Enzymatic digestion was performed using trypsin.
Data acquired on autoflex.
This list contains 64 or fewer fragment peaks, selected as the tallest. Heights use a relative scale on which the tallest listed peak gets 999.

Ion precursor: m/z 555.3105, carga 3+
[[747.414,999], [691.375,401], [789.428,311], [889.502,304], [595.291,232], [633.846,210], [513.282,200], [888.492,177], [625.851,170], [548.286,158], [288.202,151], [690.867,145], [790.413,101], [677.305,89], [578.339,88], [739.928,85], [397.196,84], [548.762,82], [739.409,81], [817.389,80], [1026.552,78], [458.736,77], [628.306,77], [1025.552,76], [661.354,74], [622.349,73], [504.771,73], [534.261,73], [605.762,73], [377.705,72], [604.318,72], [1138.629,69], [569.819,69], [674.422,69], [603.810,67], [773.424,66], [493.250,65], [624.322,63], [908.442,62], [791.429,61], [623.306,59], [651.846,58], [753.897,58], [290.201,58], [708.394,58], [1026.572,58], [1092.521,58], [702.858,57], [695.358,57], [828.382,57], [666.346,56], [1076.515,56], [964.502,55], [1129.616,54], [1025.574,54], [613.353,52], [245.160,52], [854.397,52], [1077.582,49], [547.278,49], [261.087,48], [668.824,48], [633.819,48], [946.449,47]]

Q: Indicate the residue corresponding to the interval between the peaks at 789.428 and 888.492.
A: The observed gap, 99.064, agrees with the residue mass of valine (V), 99.068.

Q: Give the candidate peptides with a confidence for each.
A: GILNQLHVQLMELR
Confidence: 0.99

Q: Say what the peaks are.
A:
288.20  y2
548.29  y4
789.43  y6
888.49  y7
1025.55  y8
513.28  y8²⁺
1138.63  y9
569.82  y9²⁺
633.85  y10²⁺
690.87  y11²⁺
747.41  y12²⁺
504.77  y8-NH3²⁺
622.35  b6-NH3
493.25  internal-NQLH
1026.55  y8 M+1

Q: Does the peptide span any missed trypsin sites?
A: No.

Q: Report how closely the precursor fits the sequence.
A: That is an error of -8.6 ppm, since the calculated m/z is 555.3153.